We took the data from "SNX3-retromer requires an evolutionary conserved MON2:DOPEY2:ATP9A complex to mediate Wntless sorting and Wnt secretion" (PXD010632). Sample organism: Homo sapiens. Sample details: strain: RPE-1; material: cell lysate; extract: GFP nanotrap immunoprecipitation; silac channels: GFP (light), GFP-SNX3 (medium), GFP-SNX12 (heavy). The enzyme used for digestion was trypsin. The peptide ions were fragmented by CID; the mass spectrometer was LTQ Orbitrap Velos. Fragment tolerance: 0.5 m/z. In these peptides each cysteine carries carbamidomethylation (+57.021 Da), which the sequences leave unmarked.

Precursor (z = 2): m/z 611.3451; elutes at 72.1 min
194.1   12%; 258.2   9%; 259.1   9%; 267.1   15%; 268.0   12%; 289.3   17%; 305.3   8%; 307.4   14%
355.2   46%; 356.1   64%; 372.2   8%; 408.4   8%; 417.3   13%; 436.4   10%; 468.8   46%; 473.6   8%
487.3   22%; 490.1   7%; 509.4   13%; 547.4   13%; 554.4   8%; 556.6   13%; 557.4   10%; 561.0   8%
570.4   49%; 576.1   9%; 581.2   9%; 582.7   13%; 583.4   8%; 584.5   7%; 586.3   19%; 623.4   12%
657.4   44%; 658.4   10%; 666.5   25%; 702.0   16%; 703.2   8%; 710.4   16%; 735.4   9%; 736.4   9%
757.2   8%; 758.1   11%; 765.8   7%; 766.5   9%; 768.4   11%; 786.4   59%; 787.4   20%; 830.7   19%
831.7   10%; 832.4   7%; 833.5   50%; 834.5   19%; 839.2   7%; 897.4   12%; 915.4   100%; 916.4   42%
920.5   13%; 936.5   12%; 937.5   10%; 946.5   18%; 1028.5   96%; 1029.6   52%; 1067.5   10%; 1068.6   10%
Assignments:
ion	m/z
b2	194.1
b3-H2O	289.3
b3	307.4
y3-H2O	355.2
a4	408.4
b4	436.4
y4	487.3
b5-H2O	547.4
y5	586.3
y6	657.4
y6 M+1	658.4
b7	735.4
y7-H2O	768.4
y7	786.4
y7 M+1	787.4
y8-H2O	897.4
y8	915.4
y8 M+1	916.4
b9	920.5
y9	1028.5
y9 M+1	1029.6
b10	1067.5
Peptide: GK(+8)IEEAVNAFK(+8) (very high)
Formula: C42[13C]12H88N10[15N]4O17; Calculated mass: 1220.6736 Da; Error: +1.7 ppm; Share of listed intensity explained: 50%; Bonds covered: 8 of 10; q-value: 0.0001; From protein: Aspartyl/asparaginyl beta-hydroxylase (ASPH, Q12797); Residues the ladder does not order: G1-K2, N8-A9